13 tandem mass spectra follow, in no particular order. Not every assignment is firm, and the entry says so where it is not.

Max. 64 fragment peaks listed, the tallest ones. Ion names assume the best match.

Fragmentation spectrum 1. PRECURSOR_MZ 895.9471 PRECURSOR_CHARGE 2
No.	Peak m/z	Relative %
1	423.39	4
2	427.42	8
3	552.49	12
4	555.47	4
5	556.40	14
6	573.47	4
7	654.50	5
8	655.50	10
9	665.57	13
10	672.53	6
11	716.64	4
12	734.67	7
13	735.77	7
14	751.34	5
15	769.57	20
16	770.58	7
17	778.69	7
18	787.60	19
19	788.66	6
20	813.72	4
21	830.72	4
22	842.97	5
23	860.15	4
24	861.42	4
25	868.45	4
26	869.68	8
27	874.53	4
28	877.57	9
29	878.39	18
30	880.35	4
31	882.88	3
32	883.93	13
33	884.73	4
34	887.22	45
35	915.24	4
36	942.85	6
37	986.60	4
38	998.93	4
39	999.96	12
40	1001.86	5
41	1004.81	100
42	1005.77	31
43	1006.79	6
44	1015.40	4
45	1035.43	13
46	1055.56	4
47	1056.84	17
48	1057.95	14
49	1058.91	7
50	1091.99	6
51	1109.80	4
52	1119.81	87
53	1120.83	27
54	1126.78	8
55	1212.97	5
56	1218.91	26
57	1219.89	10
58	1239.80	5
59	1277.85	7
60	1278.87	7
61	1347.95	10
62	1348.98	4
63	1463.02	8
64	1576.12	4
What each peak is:
| m/z | ion |
|---|---|
| 423.39 | y3 |
| 427.42 | b4-NH3 |
| 552.49 | y4 |
| 555.47 | b5-H2O |
| 556.40 | b5-NH3 |
| 573.47 | b5 |
| 654.50 | b6-H2O |
| 655.50 | b6-NH3 |
| 665.57 | y5 |
| 672.53 | b6 |
| 769.57 | b7-H2O |
| 778.69 | y6 |
| 787.60 | b7 |
| 887.22 | prec-H2O^2 |
| 1004.81 | y8 |
| 1005.77 | y8 13C |
| 1109.80 | b10-NH3 |
| 1119.81 | y9 |
| 1120.83 | y9 13C |
| 1126.78 | b10 |
| 1218.91 | y10 |
| 1219.89 | y10 13C |
| 1239.80 | b11 |
| 1347.95 | y11 |
| 1348.98 | y11 13C |
| 1463.02 | y12 |
| 1576.12 | y13 |
Suggested sequence: QSLDEVDPELLETFR
Estimated confidence: 99%

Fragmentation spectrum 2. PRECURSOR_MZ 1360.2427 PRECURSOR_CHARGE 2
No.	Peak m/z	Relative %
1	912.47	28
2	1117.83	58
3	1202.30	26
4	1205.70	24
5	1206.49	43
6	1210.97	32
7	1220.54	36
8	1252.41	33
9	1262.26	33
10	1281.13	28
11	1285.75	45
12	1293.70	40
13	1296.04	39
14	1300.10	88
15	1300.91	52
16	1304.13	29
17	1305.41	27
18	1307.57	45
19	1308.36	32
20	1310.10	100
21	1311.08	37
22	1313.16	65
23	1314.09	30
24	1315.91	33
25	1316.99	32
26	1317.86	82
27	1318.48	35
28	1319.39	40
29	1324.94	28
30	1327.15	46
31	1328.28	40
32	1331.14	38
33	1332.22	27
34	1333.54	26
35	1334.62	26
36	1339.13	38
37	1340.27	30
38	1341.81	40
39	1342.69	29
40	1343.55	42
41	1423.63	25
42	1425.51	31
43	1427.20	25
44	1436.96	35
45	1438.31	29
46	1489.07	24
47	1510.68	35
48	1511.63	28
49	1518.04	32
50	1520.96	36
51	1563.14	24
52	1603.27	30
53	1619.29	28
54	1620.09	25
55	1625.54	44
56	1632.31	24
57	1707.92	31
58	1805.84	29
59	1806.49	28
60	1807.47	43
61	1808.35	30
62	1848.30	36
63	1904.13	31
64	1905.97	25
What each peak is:
| m/z | ion |
|---|---|
| 1117.83 | y11 |
| 1310.10 | y25^2 |
| 1317.86 | y13 |
| 1518.04 | y15 |
| 1603.27 | b15 |
| 1619.29 | y16 |
| 1620.09 | y16 13C |
| 1848.30 | y18 |
Suggested sequence: TKIELSSLTQTSISLPFITATADGPK
Estimated confidence: 60%

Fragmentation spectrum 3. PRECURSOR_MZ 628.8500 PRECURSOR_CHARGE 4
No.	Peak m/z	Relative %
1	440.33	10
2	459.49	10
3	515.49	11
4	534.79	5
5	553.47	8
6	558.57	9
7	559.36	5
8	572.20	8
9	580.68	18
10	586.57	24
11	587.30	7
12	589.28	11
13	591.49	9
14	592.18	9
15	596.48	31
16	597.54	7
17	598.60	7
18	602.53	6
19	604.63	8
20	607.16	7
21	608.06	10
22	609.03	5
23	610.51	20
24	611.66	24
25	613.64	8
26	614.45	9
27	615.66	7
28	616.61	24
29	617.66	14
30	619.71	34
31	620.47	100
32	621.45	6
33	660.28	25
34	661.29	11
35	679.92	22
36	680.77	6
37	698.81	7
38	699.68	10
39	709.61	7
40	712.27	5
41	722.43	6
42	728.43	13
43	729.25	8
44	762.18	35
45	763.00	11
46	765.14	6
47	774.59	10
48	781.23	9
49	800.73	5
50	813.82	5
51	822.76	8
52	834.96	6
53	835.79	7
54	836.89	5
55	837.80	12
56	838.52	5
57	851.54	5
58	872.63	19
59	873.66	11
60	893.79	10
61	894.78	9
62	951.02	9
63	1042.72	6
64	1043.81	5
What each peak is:
| m/z | ion |
|---|---|
| 459.49 | y4 |
| 596.48 | y5 |
| 597.54 | y5 13C |
| 611.66 | y11^2 |
| 660.28 | y12^2 |
| 709.61 | y6 |
| 728.43 | y20^3 |
| 762.18 | y21^3 |
| 781.23 | y14^2 |
| 822.76 | y7 |
| 893.79 | y8 |
Suggested sequence: QTTSNLGHLNKPSIQALIHGLNR
Estimated confidence: 85%

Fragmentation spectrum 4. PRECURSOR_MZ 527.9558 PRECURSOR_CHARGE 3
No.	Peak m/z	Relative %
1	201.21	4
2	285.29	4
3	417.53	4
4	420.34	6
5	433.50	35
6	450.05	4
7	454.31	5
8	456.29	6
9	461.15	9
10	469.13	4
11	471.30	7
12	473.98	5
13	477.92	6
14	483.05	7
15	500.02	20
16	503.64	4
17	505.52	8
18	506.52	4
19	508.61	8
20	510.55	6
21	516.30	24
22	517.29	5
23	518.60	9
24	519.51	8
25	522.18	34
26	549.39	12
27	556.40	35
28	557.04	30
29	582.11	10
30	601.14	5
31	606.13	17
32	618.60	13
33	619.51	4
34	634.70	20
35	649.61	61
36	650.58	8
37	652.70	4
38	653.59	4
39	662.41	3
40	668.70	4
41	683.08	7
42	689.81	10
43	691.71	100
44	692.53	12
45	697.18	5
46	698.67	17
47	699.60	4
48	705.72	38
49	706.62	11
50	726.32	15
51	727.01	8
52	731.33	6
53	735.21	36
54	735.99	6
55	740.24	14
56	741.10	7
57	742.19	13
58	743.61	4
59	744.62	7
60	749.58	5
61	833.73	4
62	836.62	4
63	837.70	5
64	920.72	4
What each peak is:
| m/z | ion |
|---|---|
| 201.21 | b2 |
| 456.29 | y8^2 |
| 471.30 | b5 |
| 500.02 | y9^2 |
| 556.40 | y10^2 |
| 606.13 | y11^2 |
| 634.70 | y12^2 |
| 691.71 | y13^2 |
| 735.21 | y14^2 |
Suggested sequence: LSNGVLSGFGQLHPR
Estimated confidence: 95%

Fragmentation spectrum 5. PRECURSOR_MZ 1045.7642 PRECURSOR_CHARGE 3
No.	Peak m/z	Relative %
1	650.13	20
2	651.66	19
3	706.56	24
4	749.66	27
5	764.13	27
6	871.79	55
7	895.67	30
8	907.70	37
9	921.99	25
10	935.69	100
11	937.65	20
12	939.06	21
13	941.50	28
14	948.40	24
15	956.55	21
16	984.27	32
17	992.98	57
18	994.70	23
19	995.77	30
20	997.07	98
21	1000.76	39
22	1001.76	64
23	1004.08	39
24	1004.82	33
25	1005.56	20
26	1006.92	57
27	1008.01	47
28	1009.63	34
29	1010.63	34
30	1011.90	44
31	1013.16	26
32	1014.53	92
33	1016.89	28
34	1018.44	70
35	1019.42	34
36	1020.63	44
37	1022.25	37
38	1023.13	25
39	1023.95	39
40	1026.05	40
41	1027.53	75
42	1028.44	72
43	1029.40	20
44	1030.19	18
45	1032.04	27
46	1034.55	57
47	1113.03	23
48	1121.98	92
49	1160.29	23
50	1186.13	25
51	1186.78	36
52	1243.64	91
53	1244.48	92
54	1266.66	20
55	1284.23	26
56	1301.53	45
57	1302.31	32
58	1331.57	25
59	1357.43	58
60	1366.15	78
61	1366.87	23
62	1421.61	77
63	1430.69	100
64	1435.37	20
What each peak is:
| m/z | ion |
|---|---|
| 650.13 | b5 or y11^2 |
| 706.56 | y12^2 |
| 764.13 | y13^2 |
| 871.79 | y15^2 |
| 935.69 | y17^2 |
| 997.07 | y26^3 |
| 1011.90 | b18^2 |
| 1121.98 | y20^2 |
| 1186.13 | y21^2 |
| 1243.64 | y22^2 |
| 1301.53 | y23^2 |
Suggested sequence: FEEEDDEEENGATNDLQGHQVEEQESK
Estimated confidence: 85%

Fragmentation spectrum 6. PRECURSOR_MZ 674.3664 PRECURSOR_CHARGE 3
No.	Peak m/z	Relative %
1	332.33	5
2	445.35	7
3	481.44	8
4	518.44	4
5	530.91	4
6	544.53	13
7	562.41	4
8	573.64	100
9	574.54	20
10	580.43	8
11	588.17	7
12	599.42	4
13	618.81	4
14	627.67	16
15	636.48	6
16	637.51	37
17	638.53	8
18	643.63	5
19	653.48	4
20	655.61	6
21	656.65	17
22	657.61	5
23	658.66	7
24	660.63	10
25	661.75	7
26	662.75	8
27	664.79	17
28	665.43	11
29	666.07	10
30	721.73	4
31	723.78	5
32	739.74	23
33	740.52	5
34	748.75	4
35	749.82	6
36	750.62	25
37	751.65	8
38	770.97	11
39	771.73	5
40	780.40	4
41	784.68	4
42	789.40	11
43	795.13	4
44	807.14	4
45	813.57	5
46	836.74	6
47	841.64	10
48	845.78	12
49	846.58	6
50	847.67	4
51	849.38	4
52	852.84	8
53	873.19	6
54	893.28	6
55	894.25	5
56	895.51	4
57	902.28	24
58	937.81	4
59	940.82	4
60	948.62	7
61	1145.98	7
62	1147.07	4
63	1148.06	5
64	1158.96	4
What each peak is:
| m/z | ion |
|---|---|
| 332.33 | b3 |
| 445.35 | b4 |
| 481.44 | y4 |
| 544.53 | b5 |
| 580.43 | y5 |
| 627.67 | b12-H2O^2 |
| 636.48 | b12^2 |
| 637.51 | y6 |
| 638.53 | y6 13C |
| 739.74 | y14^2 |
| 750.62 | y7 |
| 751.65 | y7 13C |
| 770.97 | b15^2 |
| 789.40 | y15^2 |
| 845.78 | y16^2 |
| 852.84 | b16^2 |
| 902.28 | y17^2 |
Suggested sequence: SMIIVPEMIGSIIGVYNGK
Estimated confidence: 99%

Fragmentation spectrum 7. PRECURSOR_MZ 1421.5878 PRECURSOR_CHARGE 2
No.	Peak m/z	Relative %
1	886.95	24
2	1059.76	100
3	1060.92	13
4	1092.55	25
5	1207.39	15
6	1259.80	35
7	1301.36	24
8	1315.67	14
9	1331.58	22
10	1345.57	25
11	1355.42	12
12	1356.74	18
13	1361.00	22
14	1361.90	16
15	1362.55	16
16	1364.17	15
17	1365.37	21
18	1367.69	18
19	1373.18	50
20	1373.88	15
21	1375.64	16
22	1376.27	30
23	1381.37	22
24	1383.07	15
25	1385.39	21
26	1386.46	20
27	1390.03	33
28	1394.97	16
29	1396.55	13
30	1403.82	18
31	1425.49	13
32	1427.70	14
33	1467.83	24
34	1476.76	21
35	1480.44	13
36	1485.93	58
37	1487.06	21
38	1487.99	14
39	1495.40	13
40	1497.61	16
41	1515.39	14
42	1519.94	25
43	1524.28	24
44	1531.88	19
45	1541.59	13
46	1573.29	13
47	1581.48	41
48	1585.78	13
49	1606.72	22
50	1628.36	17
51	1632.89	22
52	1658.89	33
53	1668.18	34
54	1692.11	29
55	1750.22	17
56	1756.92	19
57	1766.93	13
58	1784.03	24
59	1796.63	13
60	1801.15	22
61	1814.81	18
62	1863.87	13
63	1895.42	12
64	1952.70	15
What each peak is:
| m/z | ion |
|---|---|
| 1059.76 | y9 |
| 1060.92 | y9 13C |
| 1259.80 | y11 |
| 1467.83 | y13-H2O |
| 1485.93 | y13 |
| 1487.06 | y13 13C |
| 1766.93 | b16-NH3 |
| 1784.03 | b16 |
Suggested sequence: EAGFETIM(ox)M(ox)NSNPETVSTDYDTSDR
Estimated confidence: 60%

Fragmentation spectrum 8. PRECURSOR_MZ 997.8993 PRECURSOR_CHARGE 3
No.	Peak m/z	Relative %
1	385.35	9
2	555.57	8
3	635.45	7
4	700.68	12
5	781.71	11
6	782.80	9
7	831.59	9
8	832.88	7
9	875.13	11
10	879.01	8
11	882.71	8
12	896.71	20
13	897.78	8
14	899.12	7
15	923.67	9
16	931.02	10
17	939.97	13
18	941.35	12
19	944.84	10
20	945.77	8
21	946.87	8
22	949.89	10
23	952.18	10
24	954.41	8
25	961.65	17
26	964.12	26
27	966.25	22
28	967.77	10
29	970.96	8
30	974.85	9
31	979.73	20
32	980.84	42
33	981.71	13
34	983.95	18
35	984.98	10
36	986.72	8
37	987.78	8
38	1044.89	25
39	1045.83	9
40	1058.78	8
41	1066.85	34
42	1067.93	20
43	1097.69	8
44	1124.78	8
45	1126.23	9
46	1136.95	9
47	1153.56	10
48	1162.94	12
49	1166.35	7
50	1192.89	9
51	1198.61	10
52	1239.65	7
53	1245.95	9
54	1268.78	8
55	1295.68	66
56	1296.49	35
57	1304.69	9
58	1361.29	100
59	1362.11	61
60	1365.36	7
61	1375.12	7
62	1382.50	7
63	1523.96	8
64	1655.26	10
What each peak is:
| m/z | ion |
|---|---|
| 385.35 | y3 |
| 555.57 | b5 |
| 700.68 | y6 |
| 781.71 | b7 |
| 831.59 | y7 |
| 896.71 | b8 |
| 897.78 | b8 13C |
| 967.77 | a9 |
| 974.85 | b19^2 |
| 987.78 | y9 |
| 1044.89 | y10 |
| 1045.83 | y10 13C |
| 1066.85 | b10 |
| 1067.93 | b10 13C |
| 1162.94 | y23^2 |
| 1268.78 | y25^2 |
| 1295.68 | b26-H2O^2 |
| 1304.69 | b26^2 |
Suggested sequence: VQEVVLLDVAPLSLGLETAGGVMTTLIPR
Estimated confidence: 90%

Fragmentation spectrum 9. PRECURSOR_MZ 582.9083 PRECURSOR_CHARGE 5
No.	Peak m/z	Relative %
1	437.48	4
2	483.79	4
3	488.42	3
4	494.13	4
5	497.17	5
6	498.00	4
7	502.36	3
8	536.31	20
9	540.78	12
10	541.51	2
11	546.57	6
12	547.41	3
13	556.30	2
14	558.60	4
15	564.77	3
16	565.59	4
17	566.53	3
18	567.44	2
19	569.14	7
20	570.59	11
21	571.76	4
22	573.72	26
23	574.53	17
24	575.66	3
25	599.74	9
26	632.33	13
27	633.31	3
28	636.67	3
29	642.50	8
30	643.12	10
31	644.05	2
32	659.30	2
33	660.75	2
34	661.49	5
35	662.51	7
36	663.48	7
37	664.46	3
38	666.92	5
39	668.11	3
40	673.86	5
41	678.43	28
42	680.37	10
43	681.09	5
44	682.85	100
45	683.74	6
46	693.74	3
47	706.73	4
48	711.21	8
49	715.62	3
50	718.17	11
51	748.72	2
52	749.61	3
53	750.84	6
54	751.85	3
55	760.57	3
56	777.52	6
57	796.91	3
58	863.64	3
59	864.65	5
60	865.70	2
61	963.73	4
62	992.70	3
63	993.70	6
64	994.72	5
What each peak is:
| m/z | ion |
|---|---|
| 599.74 | y17^3 |
| 642.50 | y12^2 or y18^3 |
| 680.37 | y19^3 |
| 718.17 | y20^3 |
Suggested sequence: ALSDHHVLLEGTLLKPNM(ox)VTHGSEAPK
Estimated confidence: 90%

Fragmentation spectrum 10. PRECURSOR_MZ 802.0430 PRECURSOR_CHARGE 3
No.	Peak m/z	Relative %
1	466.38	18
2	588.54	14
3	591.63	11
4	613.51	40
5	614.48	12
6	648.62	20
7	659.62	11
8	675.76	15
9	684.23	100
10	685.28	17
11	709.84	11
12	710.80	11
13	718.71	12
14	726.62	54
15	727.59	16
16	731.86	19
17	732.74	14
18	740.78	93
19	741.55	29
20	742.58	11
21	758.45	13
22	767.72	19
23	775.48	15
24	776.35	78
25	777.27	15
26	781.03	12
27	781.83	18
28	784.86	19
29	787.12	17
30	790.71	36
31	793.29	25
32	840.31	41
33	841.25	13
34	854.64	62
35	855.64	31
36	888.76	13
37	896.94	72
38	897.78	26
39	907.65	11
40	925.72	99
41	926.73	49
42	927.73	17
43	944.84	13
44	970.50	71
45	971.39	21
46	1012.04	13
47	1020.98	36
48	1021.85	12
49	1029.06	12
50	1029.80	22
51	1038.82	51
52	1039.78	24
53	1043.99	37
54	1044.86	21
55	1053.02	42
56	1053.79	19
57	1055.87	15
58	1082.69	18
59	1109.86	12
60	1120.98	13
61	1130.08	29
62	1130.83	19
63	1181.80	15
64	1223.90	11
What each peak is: no ion series assigned
Suggested sequence: unknown

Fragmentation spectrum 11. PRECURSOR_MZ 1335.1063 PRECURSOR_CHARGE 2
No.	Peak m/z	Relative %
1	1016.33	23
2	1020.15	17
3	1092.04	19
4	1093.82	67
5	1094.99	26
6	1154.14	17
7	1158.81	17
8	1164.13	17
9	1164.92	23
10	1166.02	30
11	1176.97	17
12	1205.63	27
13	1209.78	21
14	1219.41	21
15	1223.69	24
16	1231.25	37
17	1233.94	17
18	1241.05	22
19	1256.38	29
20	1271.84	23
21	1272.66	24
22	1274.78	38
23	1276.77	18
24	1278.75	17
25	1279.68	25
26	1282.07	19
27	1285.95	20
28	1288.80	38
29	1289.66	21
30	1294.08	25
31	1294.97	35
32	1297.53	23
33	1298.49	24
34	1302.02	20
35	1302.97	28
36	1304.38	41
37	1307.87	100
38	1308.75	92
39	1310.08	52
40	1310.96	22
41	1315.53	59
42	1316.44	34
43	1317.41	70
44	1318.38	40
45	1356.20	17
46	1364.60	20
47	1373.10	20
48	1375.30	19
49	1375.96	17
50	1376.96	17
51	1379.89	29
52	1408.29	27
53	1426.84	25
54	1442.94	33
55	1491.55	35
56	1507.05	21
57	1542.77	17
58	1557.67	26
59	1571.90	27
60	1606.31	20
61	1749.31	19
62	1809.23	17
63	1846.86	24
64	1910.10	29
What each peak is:
| m/z | ion |
|---|---|
| 1093.82 | y9 |
| 1094.99 | y9 13C |
| 1164.92 | y10 |
| 1209.78 | b12-H2O |
| 1279.68 | y11 |
| 1442.94 | y12 |
Suggested sequence: TSGGPFITTSYDYDAPLDEFGM(ox)LR
Estimated confidence: 70%

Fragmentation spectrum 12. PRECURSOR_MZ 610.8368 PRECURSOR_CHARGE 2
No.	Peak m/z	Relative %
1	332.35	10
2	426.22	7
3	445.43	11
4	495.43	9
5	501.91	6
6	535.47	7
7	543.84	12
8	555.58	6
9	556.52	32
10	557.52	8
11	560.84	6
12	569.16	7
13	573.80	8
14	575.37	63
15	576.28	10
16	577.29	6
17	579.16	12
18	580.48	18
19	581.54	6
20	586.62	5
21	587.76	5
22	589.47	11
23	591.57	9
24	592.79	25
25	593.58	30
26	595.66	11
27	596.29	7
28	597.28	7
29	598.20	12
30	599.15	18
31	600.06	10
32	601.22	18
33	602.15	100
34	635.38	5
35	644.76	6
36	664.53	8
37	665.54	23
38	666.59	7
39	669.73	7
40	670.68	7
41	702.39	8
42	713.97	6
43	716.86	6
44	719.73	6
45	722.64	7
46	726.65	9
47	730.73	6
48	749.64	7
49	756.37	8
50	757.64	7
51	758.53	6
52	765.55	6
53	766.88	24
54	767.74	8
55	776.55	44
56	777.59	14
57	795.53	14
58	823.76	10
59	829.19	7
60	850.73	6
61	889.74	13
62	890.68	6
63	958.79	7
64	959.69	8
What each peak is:
| m/z | ion |
|---|---|
| 332.35 | b3 |
| 445.43 | b4 |
| 501.91 | y10^2 |
| 556.52 | y6 |
| 557.52 | y6 13C |
| 575.37 | y11^2 |
| 580.48 | a5 |
| 602.15 | prec-H2O^2 |
| 665.54 | b6 |
| 666.59 | b6 13C |
| 776.55 | y8 |
| 777.59 | y8 13C |
| 889.74 | y9 |
| 890.68 | y9 13C |
Suggested sequence: AFLLYGPPGTGK
Estimated confidence: 50%

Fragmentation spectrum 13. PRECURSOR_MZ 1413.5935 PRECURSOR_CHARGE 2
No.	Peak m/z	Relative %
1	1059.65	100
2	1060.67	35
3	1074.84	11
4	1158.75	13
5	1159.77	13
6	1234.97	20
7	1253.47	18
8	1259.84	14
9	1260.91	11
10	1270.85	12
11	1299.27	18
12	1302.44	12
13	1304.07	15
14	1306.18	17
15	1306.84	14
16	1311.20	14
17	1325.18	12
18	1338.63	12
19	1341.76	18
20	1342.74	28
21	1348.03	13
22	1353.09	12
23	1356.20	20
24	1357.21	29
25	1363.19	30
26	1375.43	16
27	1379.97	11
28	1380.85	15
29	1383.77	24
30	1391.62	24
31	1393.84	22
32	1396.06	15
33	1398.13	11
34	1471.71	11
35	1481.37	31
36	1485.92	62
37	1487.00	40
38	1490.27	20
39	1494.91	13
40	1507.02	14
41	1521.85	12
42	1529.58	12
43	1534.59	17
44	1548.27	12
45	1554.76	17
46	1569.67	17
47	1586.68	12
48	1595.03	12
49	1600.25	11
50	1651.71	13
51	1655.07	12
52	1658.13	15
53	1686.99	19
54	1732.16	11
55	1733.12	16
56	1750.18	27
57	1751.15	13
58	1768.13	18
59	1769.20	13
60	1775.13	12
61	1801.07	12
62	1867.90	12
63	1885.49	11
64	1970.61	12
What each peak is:
| m/z | ion |
|---|---|
| 1059.65 | y9 |
| 1060.67 | y9 13C |
| 1158.75 | y10 |
| 1259.84 | y11 |
| 1260.91 | y11 13C |
| 1341.76 | b12 |
| 1485.92 | y13 |
| 1487.00 | y13 13C |
| 1686.99 | y15 |
| 1768.13 | b16 |
| 1769.20 | b16 13C |
| 1801.07 | y16 |
Suggested sequence: EAGFETIMM(ox)NSNPETVSTDYDTSDR
Estimated confidence: 50%
Not ruled out: EAGFETIM(ox)MNSNPETVSTDYDTSDR (prob. 40%)
The doubt is over which residue is modified.

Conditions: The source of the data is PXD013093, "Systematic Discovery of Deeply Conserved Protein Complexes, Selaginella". The biological source of the sample is Selaginella moellendorffii. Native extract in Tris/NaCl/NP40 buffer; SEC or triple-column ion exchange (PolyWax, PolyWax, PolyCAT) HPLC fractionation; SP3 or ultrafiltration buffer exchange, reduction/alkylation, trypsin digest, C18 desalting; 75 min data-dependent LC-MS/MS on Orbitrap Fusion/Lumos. Protease used: trypsin. The instrument was Orbitrap Fusion Lumos. Fragment masses are of low resolution, good to about 0.5 m/z.